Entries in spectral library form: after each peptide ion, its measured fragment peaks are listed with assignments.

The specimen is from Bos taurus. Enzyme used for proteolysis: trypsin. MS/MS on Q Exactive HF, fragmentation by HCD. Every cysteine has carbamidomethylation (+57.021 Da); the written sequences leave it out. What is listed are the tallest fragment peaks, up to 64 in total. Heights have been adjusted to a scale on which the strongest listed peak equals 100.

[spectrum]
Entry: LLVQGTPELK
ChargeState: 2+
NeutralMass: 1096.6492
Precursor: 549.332
        Mass    rel. int.   assignment
     110.071           33
     114.055           39
     117.102           26
     120.081           21
     129.102           35       y1-H2O
     130.087           11       y1-NH3
     136.076           54
     143.118           10
     147.113           36           y1
     175.071           18
     175.119           52
     185.164           12
     199.107           13
     199.180           93           a2
     215.139           19
     223.108           15
     227.102           24
     227.175           71           b2
     228.133           13
     229.082           28
     231.097           12
     232.113           12
     243.080           12
     251.150           19
     258.148           16
     260.106           22
     260.197           20           y2
     276.155           17
     288.203           13
     298.104           16
     340.189           10 internal PEL
     352.198           11
     389.241           23           y3
     451.267           10
     474.281           22
     479.298           10
     482.255           19
     486.292           56           y4
     514.251           34
     518.283           15
     563.296           10
     614.330           11
     619.328           60
     626.349           10       y6-H2O
     637.346           22
     644.358           50           y6
     692.414           12
     724.375           36
     737.401           15
     754.407           12       y7-H2O
     755.393           42       y7-NH3
     772.417           32           y7
     782.392           31
     821.392           14
     838.418          100
     869.422           20
     871.488           52           y8
     876.495           16
     963.499           24
     981.417           10
     984.475           12
     998.449           52
    1027.486           11
    1082.601           10
ID confidence: 0.99